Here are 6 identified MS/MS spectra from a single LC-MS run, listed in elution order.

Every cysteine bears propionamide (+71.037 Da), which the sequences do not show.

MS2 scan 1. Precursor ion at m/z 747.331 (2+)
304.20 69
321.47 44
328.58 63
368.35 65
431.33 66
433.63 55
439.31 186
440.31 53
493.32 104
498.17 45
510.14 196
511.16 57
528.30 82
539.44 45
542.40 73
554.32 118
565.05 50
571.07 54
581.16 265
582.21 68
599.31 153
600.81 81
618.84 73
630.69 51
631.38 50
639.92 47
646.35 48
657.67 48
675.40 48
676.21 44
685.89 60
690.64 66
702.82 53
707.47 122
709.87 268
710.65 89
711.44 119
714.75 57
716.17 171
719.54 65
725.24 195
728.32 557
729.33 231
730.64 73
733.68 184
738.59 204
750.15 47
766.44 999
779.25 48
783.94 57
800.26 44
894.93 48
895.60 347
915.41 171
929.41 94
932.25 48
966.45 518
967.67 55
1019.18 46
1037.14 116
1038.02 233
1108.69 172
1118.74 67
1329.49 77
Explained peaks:
304.20: y2 +ER
554.32: y4 +YS
766.44: y6 +PD
895.60: y7 +E
966.45: y8 +A
1108.69: y10 +AA
618.84: y11^2 +Q
528.30: b6
599.31: b7 +A
728.32: b8 +E
368.35: b4-H2O
711.44: b8-NH3
439.31: b5-H2O or y7-H2O^2
510.14: b6-H2O or y9-H2O^2
738.59: parent-H2O^2
729.33: b8 isotope
First choice: EGAQAAAEPDYSER
Chance of being right: 99%
Other candidates: -
Protein match: Peptidase C1A papain C-terminal domain-containing protein (CPZ25_011435, A0A4P9C8T0)

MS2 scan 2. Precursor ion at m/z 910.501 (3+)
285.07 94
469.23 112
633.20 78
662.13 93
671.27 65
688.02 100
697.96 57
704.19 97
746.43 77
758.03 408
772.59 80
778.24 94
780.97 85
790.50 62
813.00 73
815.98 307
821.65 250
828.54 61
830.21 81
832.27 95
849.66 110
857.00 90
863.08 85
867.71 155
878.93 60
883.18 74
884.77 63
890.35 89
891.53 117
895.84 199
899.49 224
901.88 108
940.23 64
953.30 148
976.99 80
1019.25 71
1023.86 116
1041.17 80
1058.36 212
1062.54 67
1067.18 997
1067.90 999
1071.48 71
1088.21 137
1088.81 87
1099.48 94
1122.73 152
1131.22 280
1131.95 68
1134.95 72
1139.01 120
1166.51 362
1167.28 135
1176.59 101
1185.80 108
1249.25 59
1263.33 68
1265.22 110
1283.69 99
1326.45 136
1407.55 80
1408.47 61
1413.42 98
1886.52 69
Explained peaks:
1407.55: y12
821.65: y14^2 +PH
890.35: y15^2 +H
1067.18: y19^2
1131.22: y20^2 +K
1166.51: y21^2 +A
778.24: y21^3
815.98: y22^3 +L
891.53: y24^3 +QV
285.07: b3 +GQV
469.23: b5 +LA
1088.81: b11
662.13: b13^2 +PH
780.97: b15^2 +TH
790.50: b22^3
1071.48: b11-NH3
1176.59: b22-NH3^2 or b22-H2O^2
1283.69: b24-NH3^2 or b24-H2O^2
1408.47: y12 isotope
First choice: GQVLAKPGSIHPHTHFTAQVYVLTK
Chance of being right: 90%
Other candidates: -
Protein match: Elongation factor Tu (tuf, A0A2A5TGZ6)

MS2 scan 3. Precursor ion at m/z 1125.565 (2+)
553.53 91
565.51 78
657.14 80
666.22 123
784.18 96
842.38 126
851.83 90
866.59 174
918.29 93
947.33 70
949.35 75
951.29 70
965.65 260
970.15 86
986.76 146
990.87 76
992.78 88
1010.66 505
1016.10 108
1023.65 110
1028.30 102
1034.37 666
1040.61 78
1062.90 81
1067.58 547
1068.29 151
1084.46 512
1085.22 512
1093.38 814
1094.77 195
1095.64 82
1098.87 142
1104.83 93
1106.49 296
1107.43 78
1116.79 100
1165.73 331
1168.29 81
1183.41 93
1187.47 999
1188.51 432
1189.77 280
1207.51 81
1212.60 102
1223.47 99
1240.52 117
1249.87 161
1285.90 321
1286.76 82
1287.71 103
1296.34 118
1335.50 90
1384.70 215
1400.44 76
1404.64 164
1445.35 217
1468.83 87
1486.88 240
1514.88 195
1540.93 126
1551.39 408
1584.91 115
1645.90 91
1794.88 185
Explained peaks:
1010.66: y9
1067.58: y10 +G
1285.90: y12 +SM
1384.70: y13 +V
1584.91: y15 +TV
918.29: y17^2 +HI
1068.29: y21^2
553.53: b6
666.22: b7 +I
866.59: b9 +TV
965.65: b10 +V
1240.52: b13 +SMG
1165.73: b12-H2O
1116.79: parent-H2O^2
1286.76: y12 isotope
First choice: DATGAHITVVSMGPPQADDVLR
Chance of being right: 90%
Other candidates: -
Protein match: Electron transfer flavoprotein small subunit (CPZ25_015215, A0A4P9CAI9)

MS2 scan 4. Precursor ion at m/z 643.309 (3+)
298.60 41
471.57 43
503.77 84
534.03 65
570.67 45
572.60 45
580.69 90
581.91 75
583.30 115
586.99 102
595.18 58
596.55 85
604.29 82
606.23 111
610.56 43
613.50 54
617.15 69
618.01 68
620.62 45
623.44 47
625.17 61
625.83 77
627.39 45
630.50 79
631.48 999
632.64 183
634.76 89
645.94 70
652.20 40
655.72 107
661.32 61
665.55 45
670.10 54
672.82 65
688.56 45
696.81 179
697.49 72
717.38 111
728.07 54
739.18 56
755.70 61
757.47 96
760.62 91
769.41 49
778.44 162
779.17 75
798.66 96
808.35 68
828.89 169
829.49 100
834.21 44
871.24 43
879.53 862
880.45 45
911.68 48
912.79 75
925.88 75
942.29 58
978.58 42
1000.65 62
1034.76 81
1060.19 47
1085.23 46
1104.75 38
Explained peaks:
503.77: y8^2
596.55: y10^2 +AD
696.81: y12^2 +EA
828.89: y14^2 +TY
879.53: y15^2 +T
586.99: y15^3
778.44: b14^2 or y13^2
First choice: GITTYEAADHYAM(ox)DIIK
Chance of being right: 90%
Other candidates: -
Protein match: Glu/Leu/Phe/Val dehydrogenase (CPZ25_019405, A0A4P9CF56)

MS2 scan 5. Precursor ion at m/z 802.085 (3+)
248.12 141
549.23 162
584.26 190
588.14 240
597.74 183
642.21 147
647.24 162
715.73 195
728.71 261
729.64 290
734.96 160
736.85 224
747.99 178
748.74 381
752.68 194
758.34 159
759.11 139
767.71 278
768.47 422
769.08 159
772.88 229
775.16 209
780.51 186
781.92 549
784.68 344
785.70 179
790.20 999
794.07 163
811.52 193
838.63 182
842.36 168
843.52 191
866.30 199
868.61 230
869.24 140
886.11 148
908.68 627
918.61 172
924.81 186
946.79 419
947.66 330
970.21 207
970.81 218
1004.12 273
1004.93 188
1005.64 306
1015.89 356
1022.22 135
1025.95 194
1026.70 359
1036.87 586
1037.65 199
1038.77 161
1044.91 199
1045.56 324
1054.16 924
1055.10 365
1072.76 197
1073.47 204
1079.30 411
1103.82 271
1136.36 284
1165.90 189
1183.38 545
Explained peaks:
248.12: y2 +TK
729.64: y7
842.36: y8 +L
1165.90: y10 +WH
767.71: y14^2
868.61: y16^2 +DS
946.79: y18^2 +GV
1025.95: y20^2 +GT
1054.16: y21^2 +G
1103.82: y22^2 +V
768.47: y23^3 +P
549.23: b12^2
781.92: b16^2
838.63: b17^2 +L
1079.30: b22^2
772.88: b16-H2O^2
908.68: b19-H2O^2
First choice: TPVGGTGVDSPEAAWHLSAPLITK
Chance of being right: 99%
Other candidates: -
Protein match: Riboflavin biosynthesis protein RibD (ribD, A0A4P9C585)

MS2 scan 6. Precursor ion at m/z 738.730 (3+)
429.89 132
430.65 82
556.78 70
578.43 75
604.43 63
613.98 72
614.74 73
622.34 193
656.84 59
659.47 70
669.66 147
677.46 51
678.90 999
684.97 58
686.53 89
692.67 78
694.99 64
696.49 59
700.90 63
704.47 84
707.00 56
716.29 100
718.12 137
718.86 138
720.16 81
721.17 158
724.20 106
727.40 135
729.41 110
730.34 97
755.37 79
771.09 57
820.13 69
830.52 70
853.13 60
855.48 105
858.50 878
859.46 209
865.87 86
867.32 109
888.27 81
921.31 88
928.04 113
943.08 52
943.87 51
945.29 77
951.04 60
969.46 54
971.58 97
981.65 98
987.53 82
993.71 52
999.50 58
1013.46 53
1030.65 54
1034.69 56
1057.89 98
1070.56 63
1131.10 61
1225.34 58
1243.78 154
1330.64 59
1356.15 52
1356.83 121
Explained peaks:
858.50: y8
429.89: y8^2
971.58: y9 +I
692.67: y13^2
721.17: y14^2 +G
1243.78: b11
622.34: b11^2
1356.83: b12 +I
678.90: b12^2
727.40: b13^2 +P
999.50: b9-H2O
859.46: y8 isotope
First choice: ELLFDRGGELLIPDESVVGR
Chance of being right: 90%
Other candidates: -
Protein match: sn-glycerol-1-phosphate dehydrogenase (CPZ25_014105, A0A4P9C9Y8)

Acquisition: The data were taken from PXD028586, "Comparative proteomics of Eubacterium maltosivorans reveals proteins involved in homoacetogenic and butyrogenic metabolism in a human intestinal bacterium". Organism(s): Eubacterium maltosivorans. Eubacterium maltosivorans, a human intestinal acetogen, was grown on lactate plus acetate, on H2/CO2, or on glucose to find proteins involved in lactate use and in the Wood-Ljungdahl pathway. Cell proteomes from each growth condition (three biological replicates each) were compared. The sample: material: cells; time: late exponential phase. Protein digestion was performed with trypsin. Run on LTQ Orbitrap, fragmented with CID. Expect fragment mass errors of up to 0.5 m/z.